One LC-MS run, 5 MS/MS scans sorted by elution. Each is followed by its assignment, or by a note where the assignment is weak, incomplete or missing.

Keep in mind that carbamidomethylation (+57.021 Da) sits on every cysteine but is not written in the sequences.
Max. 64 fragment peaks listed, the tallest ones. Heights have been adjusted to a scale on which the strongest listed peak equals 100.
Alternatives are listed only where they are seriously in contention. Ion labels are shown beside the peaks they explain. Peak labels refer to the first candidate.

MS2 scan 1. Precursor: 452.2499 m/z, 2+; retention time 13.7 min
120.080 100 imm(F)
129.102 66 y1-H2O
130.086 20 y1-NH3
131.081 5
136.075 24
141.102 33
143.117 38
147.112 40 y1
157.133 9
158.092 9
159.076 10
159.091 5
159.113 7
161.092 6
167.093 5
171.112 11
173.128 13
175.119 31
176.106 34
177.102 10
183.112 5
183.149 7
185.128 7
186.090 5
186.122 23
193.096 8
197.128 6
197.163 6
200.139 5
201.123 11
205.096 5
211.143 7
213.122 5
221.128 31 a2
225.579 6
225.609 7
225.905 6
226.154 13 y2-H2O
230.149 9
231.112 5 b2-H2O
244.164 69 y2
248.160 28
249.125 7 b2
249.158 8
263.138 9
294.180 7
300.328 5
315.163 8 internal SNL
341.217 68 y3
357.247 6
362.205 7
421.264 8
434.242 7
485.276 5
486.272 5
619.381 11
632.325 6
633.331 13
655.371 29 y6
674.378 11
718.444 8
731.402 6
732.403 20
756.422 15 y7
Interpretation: FTSNLPPK
Estimated probability: 0.80
Other candidates: nothing close
Measured neutral mass: 902.485 Da

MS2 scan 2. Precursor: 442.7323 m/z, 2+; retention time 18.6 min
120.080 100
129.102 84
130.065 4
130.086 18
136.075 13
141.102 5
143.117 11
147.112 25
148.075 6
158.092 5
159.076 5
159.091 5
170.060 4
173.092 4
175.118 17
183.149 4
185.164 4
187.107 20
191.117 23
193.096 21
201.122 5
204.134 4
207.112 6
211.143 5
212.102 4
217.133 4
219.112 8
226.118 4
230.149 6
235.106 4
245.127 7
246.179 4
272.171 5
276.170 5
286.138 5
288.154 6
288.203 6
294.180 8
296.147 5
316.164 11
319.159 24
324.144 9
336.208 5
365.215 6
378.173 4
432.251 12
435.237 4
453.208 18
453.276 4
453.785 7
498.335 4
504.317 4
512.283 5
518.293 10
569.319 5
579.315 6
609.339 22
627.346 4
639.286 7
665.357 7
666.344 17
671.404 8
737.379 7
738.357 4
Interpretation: unidentified
Measured neutral mass: 883.450 Da

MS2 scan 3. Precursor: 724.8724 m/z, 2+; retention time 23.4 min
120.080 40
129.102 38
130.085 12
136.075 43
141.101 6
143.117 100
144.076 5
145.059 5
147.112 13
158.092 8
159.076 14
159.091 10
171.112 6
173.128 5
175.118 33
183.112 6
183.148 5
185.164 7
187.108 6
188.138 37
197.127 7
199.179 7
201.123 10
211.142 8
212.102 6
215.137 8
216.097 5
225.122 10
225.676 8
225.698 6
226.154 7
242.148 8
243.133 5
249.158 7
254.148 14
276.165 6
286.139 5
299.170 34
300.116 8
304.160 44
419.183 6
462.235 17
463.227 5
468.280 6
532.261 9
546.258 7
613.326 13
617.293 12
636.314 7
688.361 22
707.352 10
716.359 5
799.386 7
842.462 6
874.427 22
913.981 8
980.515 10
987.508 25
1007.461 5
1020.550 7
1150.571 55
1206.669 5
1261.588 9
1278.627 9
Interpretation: no reliable match
Measured neutral mass: 1447.730 Da

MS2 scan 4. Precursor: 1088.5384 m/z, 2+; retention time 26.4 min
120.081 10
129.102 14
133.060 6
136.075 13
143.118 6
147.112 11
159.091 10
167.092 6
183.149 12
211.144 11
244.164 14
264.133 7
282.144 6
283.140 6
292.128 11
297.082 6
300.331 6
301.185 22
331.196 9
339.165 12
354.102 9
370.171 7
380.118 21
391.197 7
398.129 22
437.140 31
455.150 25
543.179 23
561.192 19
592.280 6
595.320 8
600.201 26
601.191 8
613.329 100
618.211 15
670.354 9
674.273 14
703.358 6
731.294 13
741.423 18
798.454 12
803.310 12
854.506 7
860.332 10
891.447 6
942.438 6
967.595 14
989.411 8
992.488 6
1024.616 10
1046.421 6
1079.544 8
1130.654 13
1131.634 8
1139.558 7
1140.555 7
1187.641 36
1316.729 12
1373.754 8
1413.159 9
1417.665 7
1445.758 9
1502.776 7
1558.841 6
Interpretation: unidentified
Measured neutral mass: 2175.062 Da

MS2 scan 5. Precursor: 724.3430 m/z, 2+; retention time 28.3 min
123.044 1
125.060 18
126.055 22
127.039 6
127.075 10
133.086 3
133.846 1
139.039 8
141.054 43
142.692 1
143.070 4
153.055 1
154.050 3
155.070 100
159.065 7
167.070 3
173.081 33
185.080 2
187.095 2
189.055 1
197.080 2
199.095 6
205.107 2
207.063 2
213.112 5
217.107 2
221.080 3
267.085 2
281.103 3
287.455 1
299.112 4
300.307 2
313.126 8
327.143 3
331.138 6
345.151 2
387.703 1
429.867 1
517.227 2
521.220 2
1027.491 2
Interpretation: unidentified
Measured neutral mass: 1446.671 Da

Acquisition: The sample comes from Arabidopsis thaliana. Conditions of this sample: material: anthers; time: flower stage 12-15; extract: immunoprecipitate. Digestion was done with trypsin. Instrument and fragmentation method: LTQ, HCD.